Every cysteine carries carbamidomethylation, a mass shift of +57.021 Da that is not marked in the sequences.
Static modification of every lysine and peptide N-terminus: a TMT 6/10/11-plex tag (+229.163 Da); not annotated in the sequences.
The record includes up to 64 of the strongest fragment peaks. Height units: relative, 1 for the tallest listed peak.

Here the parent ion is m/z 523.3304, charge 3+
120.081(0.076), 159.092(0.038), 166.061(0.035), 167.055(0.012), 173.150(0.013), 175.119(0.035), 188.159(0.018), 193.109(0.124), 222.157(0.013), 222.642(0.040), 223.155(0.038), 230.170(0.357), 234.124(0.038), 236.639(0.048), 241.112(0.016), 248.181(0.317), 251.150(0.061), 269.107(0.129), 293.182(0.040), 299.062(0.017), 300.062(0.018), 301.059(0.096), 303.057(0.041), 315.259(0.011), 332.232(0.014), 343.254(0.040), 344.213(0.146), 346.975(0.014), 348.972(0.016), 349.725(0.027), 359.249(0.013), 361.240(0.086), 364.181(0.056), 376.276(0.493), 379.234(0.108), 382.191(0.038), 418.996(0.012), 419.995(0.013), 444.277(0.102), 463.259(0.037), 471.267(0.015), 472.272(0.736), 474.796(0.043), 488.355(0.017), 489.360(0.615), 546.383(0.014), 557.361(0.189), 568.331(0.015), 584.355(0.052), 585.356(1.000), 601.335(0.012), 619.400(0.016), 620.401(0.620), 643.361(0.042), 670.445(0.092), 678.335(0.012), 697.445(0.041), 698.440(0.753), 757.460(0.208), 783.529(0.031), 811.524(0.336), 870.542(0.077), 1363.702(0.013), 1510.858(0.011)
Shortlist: {"NQLIIHMLK": "near certain, 99%"}
Modifications: only the fixed ones
Monoisotopic mass: 1566.9685 Da
Matched intensity: 80%
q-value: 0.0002
Source protein: Palmitoyltransferase ZDHHC13 (ZDHHC13, Q8IUH4)
Residues: 262-270
Peak identities:
b(3)	585.356
b(4)	698.440
b(2)	472.272
y(3)	620.401
y(2)	489.360
y(1)	376.276
whole tag	230.170
b(5)	811.524
y(4)	757.460
a(3)	557.361
b(1)	344.213
internal HM	269.107
y(4)^2	379.234
a(2)	444.277
a(4)	670.445
y(5)	870.542
internal IH	251.150
b(6)^2	474.796
internal IH-CO	223.155
internal IHM	382.191
a(5)	783.529
internal HM-CO	241.112
b(3)-NH3	568.331
y(1)-NH3	359.249

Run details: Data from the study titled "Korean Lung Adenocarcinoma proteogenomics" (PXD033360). Sampled organism(s): Homo sapiens. Experimental condition: material: lung tissue; clinical group: never-smoker lung adenocarcinoma without EGFR or ALK alteration; extract: tryptic peptides, high-pH reversed-phase fraction, global proteome; fraction: 3. Digestion enzyme: trypsin. The mass spectrometer used was Q Exactive, with HCD as the fragmentation method.